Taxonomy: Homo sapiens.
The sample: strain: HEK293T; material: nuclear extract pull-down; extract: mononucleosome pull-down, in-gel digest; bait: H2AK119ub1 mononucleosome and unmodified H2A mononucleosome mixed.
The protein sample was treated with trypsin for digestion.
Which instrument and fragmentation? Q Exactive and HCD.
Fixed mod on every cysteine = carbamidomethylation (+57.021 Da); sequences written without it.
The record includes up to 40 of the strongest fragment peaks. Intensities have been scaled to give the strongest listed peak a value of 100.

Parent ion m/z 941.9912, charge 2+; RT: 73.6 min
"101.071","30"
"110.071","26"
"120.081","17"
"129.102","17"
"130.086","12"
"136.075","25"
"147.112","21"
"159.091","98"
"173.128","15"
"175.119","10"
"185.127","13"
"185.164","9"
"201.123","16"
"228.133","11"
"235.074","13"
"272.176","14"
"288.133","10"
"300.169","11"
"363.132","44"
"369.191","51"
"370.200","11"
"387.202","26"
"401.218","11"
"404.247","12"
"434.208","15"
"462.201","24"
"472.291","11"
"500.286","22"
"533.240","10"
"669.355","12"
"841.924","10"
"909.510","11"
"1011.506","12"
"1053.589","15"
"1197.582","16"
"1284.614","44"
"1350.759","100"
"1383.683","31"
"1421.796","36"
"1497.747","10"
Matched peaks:
mz,ion
101.071,Imm-Q
129.102,y1-H2O
130.086,y1-NH3
147.112,y1
159.091,Imm-W
173.128,a2
201.123,b2
228.133,NI internal
272.176,WL-CO internal
288.133,TW internal
300.169,WL internal
369.191,b3-H2O
387.202,b3
401.218,TWL internal
404.247,y4
472.291,a4
500.286,b4
841.924,y14 2+
1011.506,y9
1197.582,y10
1284.614,y11
1383.683,y12
Peptide matches:
* VTWLVSWTENIQGSIK and a sodium ion in place of a proton (+21.982 Da), position not fixed by the fragments 90%
Protein: DNA topoisomerase 1 (TOP1, P11387)
Measured neutral mass: 1881.968 Da